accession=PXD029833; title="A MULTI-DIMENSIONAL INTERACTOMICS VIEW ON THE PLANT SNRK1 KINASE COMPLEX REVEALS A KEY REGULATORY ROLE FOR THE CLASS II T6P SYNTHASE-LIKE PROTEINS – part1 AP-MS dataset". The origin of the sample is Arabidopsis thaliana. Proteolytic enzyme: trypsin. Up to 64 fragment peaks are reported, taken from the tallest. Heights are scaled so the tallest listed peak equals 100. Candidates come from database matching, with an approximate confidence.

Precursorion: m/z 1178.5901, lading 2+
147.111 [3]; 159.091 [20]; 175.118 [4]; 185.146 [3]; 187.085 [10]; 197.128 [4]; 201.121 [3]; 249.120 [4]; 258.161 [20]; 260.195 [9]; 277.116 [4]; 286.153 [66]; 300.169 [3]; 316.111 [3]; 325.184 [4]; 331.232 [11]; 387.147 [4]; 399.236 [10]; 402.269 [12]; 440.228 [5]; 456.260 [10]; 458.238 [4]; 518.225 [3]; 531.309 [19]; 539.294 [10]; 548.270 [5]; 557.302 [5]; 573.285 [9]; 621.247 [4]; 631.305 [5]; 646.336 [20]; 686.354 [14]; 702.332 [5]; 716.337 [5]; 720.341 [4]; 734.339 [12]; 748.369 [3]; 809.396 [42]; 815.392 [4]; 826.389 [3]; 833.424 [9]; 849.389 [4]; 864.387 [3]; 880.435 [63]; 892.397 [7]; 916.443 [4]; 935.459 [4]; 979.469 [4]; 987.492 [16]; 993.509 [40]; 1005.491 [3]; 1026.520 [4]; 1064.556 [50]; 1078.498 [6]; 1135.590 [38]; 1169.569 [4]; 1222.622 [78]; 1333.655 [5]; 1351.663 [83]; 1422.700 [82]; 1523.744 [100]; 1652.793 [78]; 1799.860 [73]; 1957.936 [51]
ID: VWLGTFETAESAALAYDEAALK (very strong, 99%)
PTMs: none
Calculated mass: 2355.1634 Da
Mass error: +0.9 ppm
Intensity explained: 90%
Bonds covered: 20 of 21
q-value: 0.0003
Neutral mass: 2355.166 Da
Residues the ladder does not order: V1-W2
Matched peaks: 147.11 [y1], 159.09 [imm W], 249.12 [internal-TF], 258.16 [a2], 260.20 [y2], 277.12 [internal-FE], 286.15 [b2], 300.17 [internal-WL], 316.11 [internal-DEA], 331.23 [y3], 387.15 [internal-DEAA], 399.24 [b3], 402.27 [y4], 456.26 [b4], 458.24 [internal-WLGT], 531.31 [y5], 539.29 [b5-H2O], 557.30 [b5], 646.34 [y6], 686.35 [b6-H2O], 809.40 [y7], 815.39 [b7-H2O], 833.42 [b7], 880.44 [y8], 916.44 [b8-H2O], 979.47 [y19++], 987.49 [b9-H2O], 993.51 [y9], 1005.49 [b9], 1064.56 [y10], 1135.59 [y11], 1169.57 [p-H2O++], 1222.62 [y12], 1333.66 [y13-H2O], 1351.66 [y13], 1422.70 [y14], 1523.74 [y15], 1652.79 [y16], 1799.86 [y17], 1957.94 [y19]